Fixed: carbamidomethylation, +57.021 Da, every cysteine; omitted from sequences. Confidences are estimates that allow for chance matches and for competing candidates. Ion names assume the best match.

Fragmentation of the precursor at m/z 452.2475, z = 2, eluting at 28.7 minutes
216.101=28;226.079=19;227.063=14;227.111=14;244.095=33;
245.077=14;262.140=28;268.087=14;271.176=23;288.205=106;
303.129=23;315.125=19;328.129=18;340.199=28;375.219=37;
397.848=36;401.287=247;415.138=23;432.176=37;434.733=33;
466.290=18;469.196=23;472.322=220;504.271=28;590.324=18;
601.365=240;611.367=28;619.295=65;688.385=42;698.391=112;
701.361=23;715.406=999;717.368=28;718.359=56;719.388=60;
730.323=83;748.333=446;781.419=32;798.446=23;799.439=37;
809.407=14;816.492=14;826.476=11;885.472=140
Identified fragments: 288.205 is y2 | 401.287 is y3 | 472.322 is y4 | 601.365 is y5 | 715.406 is y6 | 303.129 is b3 | 432.176 is b4 | 271.176 is y2-NH3 | 798.446 is y7-H2O
Proposed peptide: STNEALLR, 99%
Monoisotopic mass: 902.4821 Da
Precursor mass error: -1.9 ppm
Cleavages seen: 5 of 7
Observed mass: 902.480 Da
Order not shown by the fragments: S1-T2, L7-R8

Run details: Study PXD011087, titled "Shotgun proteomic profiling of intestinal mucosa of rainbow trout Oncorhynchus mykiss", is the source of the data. The sample material stems from Oncorhynchus mykiss. Sample conditions: material: posterior intestinal mucosa; treatment: mock exposure (sterile tryptic soya broth); time: 3 days post exposure; extract: FASP tryptic digest. Digested with trypsin. The mass spectrometer was TripleTOF 5600.